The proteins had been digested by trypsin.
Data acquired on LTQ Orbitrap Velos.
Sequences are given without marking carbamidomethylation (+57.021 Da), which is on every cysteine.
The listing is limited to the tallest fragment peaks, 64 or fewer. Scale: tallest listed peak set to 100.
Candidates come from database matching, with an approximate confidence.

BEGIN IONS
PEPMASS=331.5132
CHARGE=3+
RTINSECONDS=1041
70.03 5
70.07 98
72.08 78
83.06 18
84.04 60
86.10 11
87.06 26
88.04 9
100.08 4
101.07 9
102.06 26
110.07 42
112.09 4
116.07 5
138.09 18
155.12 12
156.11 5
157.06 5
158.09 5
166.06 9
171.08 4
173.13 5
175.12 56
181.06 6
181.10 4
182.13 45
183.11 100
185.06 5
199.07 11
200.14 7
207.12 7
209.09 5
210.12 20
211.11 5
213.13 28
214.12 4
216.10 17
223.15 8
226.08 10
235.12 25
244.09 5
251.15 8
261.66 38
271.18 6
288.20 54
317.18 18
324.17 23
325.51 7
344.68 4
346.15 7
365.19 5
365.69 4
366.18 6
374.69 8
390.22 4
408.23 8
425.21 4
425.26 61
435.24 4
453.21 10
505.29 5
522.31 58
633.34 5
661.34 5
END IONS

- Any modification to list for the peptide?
  None to report.

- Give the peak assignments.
  y1 +R 175.12; y2 +I 288.20; y3 +H 425.26; y3(2+) 213.13; y4 +P 522.31; y4(2+) 261.66; y1-NH3 158.09; y2-NH3 271.18; y3-NH3 408.23; y4-NH3 505.29; y5-H2O 633.34; y5-H2O(2+) 317.18; y6-NH3(2+) 374.69; b2-H2O 210.12; b2-NH3 211.11; b3-H2O 324.17; b4-H2O 453.21; a1 101.07; a2 200.14; prec-H2O(3+) 325.51; int(PH-CO) 207.12; int(VN) 214.12; int(NE-CO) 216.10; int(HI-CO) 223.15; int(NE-H2O) 226.08; int(PH) 235.12; int(NE) 244.09; int(HI) 251.15; imm. P 70.07; imm. V 72.08; imm. E-H2O 84.04; imm. L/I 86.10; imm. N 87.06; imm. E 102.06; imm. H 110.07; imm. R-NH3 112.09

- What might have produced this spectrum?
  {"QVNEPHIR": "99%"}

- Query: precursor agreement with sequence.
  -2.2 ppm, based on a calculated m/z of 331.5139.

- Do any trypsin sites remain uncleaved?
  No.